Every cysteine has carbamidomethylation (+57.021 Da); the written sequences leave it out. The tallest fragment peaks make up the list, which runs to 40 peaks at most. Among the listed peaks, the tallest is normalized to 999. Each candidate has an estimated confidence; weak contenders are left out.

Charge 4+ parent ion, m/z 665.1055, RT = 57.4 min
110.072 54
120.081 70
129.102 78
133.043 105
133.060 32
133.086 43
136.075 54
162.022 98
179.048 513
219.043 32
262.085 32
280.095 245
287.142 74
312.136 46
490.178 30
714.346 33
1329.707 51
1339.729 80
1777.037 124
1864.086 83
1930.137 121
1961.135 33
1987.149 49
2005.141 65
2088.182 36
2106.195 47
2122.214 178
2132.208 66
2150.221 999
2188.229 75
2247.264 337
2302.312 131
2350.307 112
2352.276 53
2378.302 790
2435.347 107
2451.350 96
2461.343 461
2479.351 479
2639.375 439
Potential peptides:
* [Acetyl]-MLSPKDILRKDLKLVHGYPMTC [0.90]
Elemental formula: C118H197N31O32S3; Precursor mass error: +1.0 ppm; Bond coverage: 9 of 21; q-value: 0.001; Source protein: Sulfotransferase 1B1 (SULT1B1, O43704); Neutral mass: 2656.393 Da
Fragment assignments: b18 = 2150.221, b20 = 2378.302, y1 = 179.048, b21 = 2479.351, b21-H2O = 2461.343, b19 = 2247.264, y2 = 280.095, a18 = 2122.214, b16 = 1930.137, a20 = 2350.307, imm(C(cam)) = 133.043, a21 = 2451.350, b11 = 1339.729, b2 = 287.142, b18-H2O = 2132.208, imm(H) = 110.072, imm(Y) = 136.075, b17 = 1987.149, b6 = 714.346, y2-H2O = 262.085, y4-H2O = 490.178

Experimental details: The sample material stems from Homo sapiens. Sample conditions: material: jejunum biopsy tissue; extract: peptides, guanidine HCl homogenate, acetonitrile precipitation, HLB solid phase extraction, reduced and alkylated. Keep in mind that nobody digested this sample with a protease before measuring it. The mass spectrometer was Q Exactive.